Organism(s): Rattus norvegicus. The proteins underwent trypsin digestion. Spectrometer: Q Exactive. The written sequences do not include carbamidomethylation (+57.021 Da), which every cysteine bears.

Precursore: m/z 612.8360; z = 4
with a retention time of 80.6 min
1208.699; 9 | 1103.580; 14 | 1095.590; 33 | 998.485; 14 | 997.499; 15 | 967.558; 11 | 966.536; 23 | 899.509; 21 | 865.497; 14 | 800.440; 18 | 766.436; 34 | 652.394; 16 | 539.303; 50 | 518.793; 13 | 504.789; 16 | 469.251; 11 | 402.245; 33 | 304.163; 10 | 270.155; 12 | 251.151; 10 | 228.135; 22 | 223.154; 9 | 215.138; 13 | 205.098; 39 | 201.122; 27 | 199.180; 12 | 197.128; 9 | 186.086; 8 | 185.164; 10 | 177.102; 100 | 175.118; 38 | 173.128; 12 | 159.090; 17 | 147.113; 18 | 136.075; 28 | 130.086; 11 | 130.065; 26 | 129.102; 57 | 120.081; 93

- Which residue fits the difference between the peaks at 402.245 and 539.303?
  gap=137.058; residue=histidine (H); residue mass=137.059

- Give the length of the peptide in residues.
  21 residues.

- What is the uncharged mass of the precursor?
  2447.315 Da, from (m/z − 1.00728) × 4.

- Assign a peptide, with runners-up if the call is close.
  GFVQIRPTFGHLETVNLHQVR
Probability: 0.99

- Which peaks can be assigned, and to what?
  175.118 y1; 402.245 y3; 539.303 y4; 270.155 y4^2; 652.394 y5; 766.436 y6; 865.497 y7; 966.536 y8; 1095.590 y9; 205.098 b2; 304.163 b3; 899.509 b8; 1103.580 b10; 177.102 a2; 173.128 internal TV-CO; 201.122 internal TV; 223.154 internal HL-CO; 228.135 internal VQ; 251.151 internal HL; 120.081 immonium F

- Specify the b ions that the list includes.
  b2, b3, b8 and b10.